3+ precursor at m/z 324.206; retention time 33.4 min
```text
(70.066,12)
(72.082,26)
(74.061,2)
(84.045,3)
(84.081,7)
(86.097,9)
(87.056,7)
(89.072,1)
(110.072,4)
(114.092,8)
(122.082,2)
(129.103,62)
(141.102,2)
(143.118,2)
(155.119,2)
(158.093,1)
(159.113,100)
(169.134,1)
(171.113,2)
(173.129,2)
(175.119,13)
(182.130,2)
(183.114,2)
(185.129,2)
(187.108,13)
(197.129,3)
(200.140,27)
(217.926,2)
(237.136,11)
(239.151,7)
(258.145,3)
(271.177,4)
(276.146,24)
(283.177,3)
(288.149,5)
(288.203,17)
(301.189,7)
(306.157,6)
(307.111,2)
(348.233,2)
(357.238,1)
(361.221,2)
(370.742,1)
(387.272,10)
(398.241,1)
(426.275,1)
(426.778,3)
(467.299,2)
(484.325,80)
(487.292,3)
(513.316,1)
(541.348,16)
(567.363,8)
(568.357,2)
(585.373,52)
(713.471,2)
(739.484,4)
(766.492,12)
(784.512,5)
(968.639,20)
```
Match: SVAKTPVLR
ID confidence: 99%
Molecular formula: C43H79N13O12 | Matched intensity: 68% | Cleavages seen: 7 of 8 | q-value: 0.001 | Organism: Homo sapiens
Assigned peaks: 175.12: y1+; 288.20: y2+; 387.27: y3+; 484.33: y4+; 585.37: y5+; 713.47: y6+; 357.24: y6++; 784.51: y7+; 187.11: b2+; 258.15: b3+; 487.29: b5+; 158.09: y1-NH3+; 271.18: y2-NH3+; 467.30: y4-NH3+; 567.36: y5-H2O+; 348.23: y6-H2O++; 766.49: y7-H2O+; 159.11: a2+; 143.12: internal-VA-CO; 169.13: internal-PV-CO; 171.11: internal-VA; 197.13: internal-PV; 200.14: internal-AK; 283.18: internal-AKT-H2O; 301.19: internal-AKT; 398.24: internal-AKTP; 426.28: internal-KTPV; 70.07: imm P; 72.08: imm V; 74.06: imm T; 84.08: imm K-NH3; 86.10: imm L/I

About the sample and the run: Sample: Homo sapiens. Recorded for this sample: extract: MHC class I immunoprecipitated peptides. The spectra come from peptides that were not subjected to protease digestion. Note that the instrument was orbitrap.